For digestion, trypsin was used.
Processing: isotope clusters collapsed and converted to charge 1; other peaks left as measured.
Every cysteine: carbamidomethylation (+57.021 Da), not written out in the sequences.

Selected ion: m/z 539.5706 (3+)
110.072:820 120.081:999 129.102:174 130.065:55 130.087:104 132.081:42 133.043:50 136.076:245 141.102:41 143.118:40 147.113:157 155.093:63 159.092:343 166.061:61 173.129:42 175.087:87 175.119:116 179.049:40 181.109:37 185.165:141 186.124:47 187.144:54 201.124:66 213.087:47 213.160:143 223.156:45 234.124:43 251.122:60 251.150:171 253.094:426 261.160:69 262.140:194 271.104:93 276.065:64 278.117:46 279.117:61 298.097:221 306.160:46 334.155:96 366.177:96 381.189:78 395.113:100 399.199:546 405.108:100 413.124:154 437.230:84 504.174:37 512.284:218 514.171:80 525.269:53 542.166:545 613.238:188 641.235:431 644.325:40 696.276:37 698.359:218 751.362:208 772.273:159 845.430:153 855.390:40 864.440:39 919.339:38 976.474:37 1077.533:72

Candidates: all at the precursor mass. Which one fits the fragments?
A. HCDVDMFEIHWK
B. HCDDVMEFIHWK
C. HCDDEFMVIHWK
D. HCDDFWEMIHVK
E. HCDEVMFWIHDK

Option E.

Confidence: 99%
Annotation:
| m/z | ion |
|---|---|
| 110.072 | imm. H |
| 120.081 | imm. F |
| 129.102 | y1-H2O |
| 130.087 | y1-NH3 |
| 133.043 | imm. C(cam) |
| 147.113 | y1 |
| 159.092 | imm. W |
| 223.156 | internal IH-CO |
| 251.122 | internal MF-CO |
| 251.150 | internal IH |
| 253.094 | internal HD |
| 262.140 | y2 |
| 276.065 | internal CD |
| 279.117 | internal MF |
| 298.097 | b2 |
| 306.160 | internal FW-CO |
| 334.155 | internal FW |
| 366.177 | internal IHD |
| 381.189 | y3-H2O |
| 395.113 | b3-H2O |
| 399.199 | y3 |
| 405.108 | internal CDE |
| 413.124 | b3 |
| 437.230 | internal WIH |
| 504.174 | internal CDEV |
| 512.284 | y4 |
| 514.171 | a4 |
| 542.166 | b4 |
| 613.238 | a5 |
| 641.235 | b5 |
| 698.359 | y5 |
| 772.273 | b6 |
| 845.430 | y6 |
| 919.339 | b7 |
| 976.474 | y7 |